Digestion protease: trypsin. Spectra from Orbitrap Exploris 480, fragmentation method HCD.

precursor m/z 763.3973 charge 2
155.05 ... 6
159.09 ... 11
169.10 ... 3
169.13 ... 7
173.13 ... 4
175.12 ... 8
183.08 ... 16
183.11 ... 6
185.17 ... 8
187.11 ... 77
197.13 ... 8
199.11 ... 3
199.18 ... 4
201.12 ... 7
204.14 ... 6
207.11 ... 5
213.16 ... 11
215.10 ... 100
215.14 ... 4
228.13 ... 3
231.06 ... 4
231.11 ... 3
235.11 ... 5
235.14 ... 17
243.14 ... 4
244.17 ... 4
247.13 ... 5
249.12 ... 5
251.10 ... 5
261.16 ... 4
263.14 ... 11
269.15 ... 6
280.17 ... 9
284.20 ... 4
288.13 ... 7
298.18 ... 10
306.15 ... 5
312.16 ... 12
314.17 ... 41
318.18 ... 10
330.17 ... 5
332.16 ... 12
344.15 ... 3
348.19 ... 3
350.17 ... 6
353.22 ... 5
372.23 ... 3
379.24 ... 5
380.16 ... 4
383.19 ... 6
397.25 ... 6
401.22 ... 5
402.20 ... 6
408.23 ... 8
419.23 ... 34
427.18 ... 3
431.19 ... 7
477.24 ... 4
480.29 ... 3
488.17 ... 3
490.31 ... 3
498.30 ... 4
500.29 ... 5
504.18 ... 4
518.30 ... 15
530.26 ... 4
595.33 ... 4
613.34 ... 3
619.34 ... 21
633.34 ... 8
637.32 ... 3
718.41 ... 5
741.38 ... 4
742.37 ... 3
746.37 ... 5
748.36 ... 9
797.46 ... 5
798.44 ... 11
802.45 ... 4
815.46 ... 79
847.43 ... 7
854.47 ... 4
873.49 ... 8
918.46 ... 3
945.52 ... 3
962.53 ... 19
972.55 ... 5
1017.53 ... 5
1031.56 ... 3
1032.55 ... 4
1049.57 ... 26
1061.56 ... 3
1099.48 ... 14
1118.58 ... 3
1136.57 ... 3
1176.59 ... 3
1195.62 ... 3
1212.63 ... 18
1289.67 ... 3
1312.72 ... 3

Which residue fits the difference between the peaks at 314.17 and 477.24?
The separation is 163.07, consistent with tyrosine (Y) at residue mass 163.06.

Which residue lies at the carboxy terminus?
K = lysine.

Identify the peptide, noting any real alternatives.
DVVYSFPVTVTNGK
Certainty: 99%

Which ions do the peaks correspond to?
169.13 = internal PV-28, 173.13 = internal VT-28, 183.11 = internal VT-18, 187.11 = a2, 197.13 = internal PV, 201.12 = internal VT, 204.14 = y2, 207.11 = internal SF-28, 215.10 = b2, 235.11 = internal SF, 235.14 = internal VY-28, 251.10 = internal YS, 263.14 = internal VY, 280.17 = internal PVT-18, 298.18 = internal PVT, 314.17 = b3, 318.18 = y3, 332.16 = internal SFP, 350.17 = internal VYS, 397.25 = internal PVTV, 401.22 = y4-18, 402.20 = y4-17, 408.23 = y8^2, 419.23 = y4, 477.24 = b4, 500.29 = y5-18, 518.30 = y5, 619.34 = y6, 718.41 = y7, 797.46 = y8-18, 798.44 = y8-17, 815.46 = y8, 962.53 = y9, 1031.56 = y10-18, 1049.57 = y10, 1212.63 = y11

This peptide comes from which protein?
Malate dehydrogenase (692952, A0A8R2C7F7), residues 304 to 317.

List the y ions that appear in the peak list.
y2, y3, y4, y5, y6, y7, y8, y9, y10 and y11.